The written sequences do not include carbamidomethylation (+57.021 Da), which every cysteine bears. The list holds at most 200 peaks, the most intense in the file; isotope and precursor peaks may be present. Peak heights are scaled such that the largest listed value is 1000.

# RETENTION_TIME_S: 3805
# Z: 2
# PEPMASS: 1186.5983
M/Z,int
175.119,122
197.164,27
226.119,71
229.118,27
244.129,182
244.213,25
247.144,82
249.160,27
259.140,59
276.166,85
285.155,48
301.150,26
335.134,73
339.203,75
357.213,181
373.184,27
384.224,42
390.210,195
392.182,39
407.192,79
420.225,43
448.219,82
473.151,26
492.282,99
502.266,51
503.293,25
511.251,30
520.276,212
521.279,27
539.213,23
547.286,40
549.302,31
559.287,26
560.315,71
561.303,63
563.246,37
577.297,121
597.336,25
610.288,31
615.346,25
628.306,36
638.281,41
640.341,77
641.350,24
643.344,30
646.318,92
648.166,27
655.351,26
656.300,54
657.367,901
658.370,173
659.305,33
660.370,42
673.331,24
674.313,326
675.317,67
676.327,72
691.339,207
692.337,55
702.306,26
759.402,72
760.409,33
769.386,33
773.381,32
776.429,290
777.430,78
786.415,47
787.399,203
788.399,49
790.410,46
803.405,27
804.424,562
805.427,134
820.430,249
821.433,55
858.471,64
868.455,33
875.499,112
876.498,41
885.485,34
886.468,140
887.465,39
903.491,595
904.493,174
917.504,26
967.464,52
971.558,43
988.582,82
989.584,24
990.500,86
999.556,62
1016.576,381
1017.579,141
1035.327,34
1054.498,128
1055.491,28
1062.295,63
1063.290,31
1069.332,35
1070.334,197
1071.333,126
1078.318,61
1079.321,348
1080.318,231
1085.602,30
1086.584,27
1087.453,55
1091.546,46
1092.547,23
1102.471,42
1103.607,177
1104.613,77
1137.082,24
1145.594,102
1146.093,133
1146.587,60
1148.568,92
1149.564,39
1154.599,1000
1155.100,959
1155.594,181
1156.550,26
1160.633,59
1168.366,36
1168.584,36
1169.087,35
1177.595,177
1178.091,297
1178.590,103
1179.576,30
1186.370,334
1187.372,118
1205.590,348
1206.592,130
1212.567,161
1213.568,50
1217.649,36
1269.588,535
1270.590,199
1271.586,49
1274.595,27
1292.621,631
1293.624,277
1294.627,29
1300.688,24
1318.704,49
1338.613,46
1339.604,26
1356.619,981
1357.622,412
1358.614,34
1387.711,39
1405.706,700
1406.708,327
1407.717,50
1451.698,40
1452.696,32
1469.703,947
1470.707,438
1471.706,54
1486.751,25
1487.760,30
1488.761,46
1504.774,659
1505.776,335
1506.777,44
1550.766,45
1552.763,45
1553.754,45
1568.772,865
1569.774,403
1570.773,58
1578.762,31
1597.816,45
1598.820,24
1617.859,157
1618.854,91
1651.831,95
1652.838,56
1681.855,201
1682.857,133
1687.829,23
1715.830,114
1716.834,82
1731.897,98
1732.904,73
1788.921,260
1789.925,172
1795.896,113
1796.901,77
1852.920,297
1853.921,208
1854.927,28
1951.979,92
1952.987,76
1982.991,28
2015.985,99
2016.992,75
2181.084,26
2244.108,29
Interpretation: KDLYGNIVLSGGTSM[Oxidation]YPGINTR (prob. 99%)
Modifications: oxidation on M15
Elemental formula: C103H166N28O34S
Mass error: -0.9 ppm
Matched intensity: 85%
Cleavages seen: 21 of 21
Matched peaks: prec-CH4SO(2+) at 1154.599 | y13 at 1356.619 | prec-CH4SO(2+) isotope at 1155.100 | y14 at 1469.703 | y6 at 657.367 | y15 at 1568.772 | y14-CH4SO at 1405.706 | y15-CH4SO at 1504.774 | y13-CH4SO at 1292.621 | b8 at 903.491 | b7 at 804.424 | y12 at 1269.588 | y14 isotope at 1470.707 | y13 isotope at 1357.622 | y15 isotope at 1569.774 | b9 at 1016.576 | y12-CH4SO at 1205.590 | y15-CH4SO isotope at 1505.776 | y14-CH4SO isotope at 1406.708 | b6-NH3 at 674.313 | prec-NH3(2+) at 1178.091 | y18 at 1852.920 | a7 at 776.429 | y13-CH4SO isotope at 1293.624 | y18-CH4SO at 1788.921 | y7 at 820.430 | b4 at 520.276 | y18 isotope at 1853.921 | b6 at 691.339 | b7-NH3 at 787.399 | y16 at 1681.855 | y12 isotope at 1270.590 | y3 at 390.210 | b2 at 244.129 | prec-CH4SO(2+) 2nd isotope at 1155.594 | b3 at 357.213 | b10 at 1103.607 | prec-H2O(2+) at 1177.595 | b8 isotope at 904.493 | y6 isotope at 658.370 | y18-CH4SO isotope at 1789.925 | y11 at 1212.567 | y16-CH4SO at 1617.859 | b9 isotope at 1017.579 | b8-NH3 at 886.468 | b7 isotope at 805.427 | y16 isotope at 1682.857 | y12-CH4SO isotope at 1206.592 | y9 at 1054.498 | y1 at 175.119 | b5 at 577.297 | b16 at 1715.830 | y17 at 1795.896 | a8 at 875.499 | prec-NH3(2+) isotope at 1178.590 | y19 at 2015.985 | a4 at 492.282 | y17-CH4SO at 1731.897 | b16-CH4SO at 1651.831 | y11-CH4SO at 1148.568 | y19-CH4SO at 1951.979 | y16-CH4SO isotope at 1618.854 | y9-CH4SO at 990.500 | y2 at 276.166 | LYGN internal at 448.219 | a9 at 988.582 | b16 isotope at 1716.834 | a7 isotope at 777.430 | y6-NH3 at 640.341 | y17 isotope at 1796.901 | b10 isotope at 1104.613 | y19-CH4SO isotope at 1952.987 | y19 isotope at 2016.992 | b3-H2O at 339.203 | y17-CH4SO isotope at 1732.904 | YGN internal at 335.134 | y5 at 560.315 | b2-H2O at 226.119 | b6-NH3 isotope at 675.317 | b9-NH3 at 999.556 | b11 at 1160.633 | y2-NH3 at 259.140 | y15 2nd isotope at 1570.773 | b16-CH4SO isotope at 1652.838 | y7 isotope at 821.433 | b6 isotope at 692.337 | y14 2nd isotope at 1471.706 | y8 at 967.464 | b4-H2O at 502.266 | y14-CH4SO 2nd isotope at 1407.717 | y11 isotope at 1213.568 | b7-NH3 isotope at 788.399 | b13 at 1318.704 | y12 2nd isotope at 1271.586 | GNI internal at 285.155 | b7-H2O at 786.415 | y10-CH4SO at 1091.546 | b15-CH4SO at 1488.761 | y13-H2O at 1338.613 | b15 at 1552.763 | y15-H2O at 1550.766 | b15 isotope at 1553.754 | y15-CH4SO 2nd isotope at 1506.777 | GNIV internal at 384.224 | a8 isotope at 876.498 | y14-H2O at 1451.698 | y11-CH4SO isotope at 1149.564 | b8-NH3 isotope at 887.465 | b14-H2O at 1387.711 | DLY internal at 392.182 | b12 at 1217.649 | b8-H2O at 885.485 | y13 2nd isotope at 1358.614 | y14-H2O isotope at 1452.696 | a5 at 549.302 | b10-H2O at 1085.602 | y13-CH4SO 2nd isotope at 1294.627 | y21 at 2244.108 | y18 2nd isotope at 1854.927 | b19 at 1982.991 | b4 isotope at 521.279 | y3-NH3 at 373.184 | b10-NH3 at 1086.584 | DL internal at 229.118 | y7-NH3 at 803.405 | b5-H2O at 559.287 | y4 at 503.293 | b13-H2O at 1300.688 | y6-NH3 isotope at 641.350 | b6-H2O at 673.331 | a9 isotope at 989.584 | a16 at 1687.829 | y10-CH4SO isotope at 1092.547

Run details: organism=Entamoeba histolytica HM-1:IMSS. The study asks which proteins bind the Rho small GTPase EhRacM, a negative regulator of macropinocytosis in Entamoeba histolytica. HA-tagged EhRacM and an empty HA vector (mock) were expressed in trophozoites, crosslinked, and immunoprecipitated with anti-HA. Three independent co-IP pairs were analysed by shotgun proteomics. Conditions of this sample: strain: HM-1:IMSS; material: trophozoites; genotype: empty vector (pEhEx-HA mock); treatment: DSP crosslinking; medium: BIS medium; extract: anti-HA co-immunoprecipitation eluate. The peptides result from digestion with trypsin. Instrument of acquisition: Orbitrap Fusion Lumos.